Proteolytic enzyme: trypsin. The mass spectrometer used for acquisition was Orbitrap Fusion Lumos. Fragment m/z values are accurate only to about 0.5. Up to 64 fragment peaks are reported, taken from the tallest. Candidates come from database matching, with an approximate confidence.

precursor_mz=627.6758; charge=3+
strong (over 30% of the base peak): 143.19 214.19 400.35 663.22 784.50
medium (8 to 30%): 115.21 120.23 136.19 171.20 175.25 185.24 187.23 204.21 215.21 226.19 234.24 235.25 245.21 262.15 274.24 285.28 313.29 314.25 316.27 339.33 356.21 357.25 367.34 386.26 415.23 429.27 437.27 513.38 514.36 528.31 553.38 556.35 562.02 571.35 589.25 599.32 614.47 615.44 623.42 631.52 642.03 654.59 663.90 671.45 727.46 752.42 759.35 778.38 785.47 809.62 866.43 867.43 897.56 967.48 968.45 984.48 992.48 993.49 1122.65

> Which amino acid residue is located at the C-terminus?
Lysine [K].

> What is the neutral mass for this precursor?
The m/z less the proton mass (1.00728), all multiplied by 3, is 1880.006 Da.

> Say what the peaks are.
143.19 [a2+] | 171.20 [b2+] | 204.21 [y2+] | 357.25 [b4+] | 400.35 [y4+] | 513.38 [y5+] | 562.02 [y11++] | 571.35 [a6+] | 599.32 [b6+] | 614.47 [y6+] | 615.44 [y6+ isotope] | 642.03 [y12++] | 727.46 [y7+] | 759.35 [b7+] | 784.50 [y8+] | 785.47 [y8+ isotope] | 897.56 [y9+] | 984.48 [b9+] | 1122.65 [y11+]

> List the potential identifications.
AVGEELC[Carbamidomethyl]PQLGLTIPVGK
Certainty: 99%
Next best: n/a

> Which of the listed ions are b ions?
b2, b4, b6, b7 and b9.

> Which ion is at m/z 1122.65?
You are looking at y11+ at m/z 1122.65, which corresponds to the last 11 residues (PQLGLTIPVGK), charge 1+.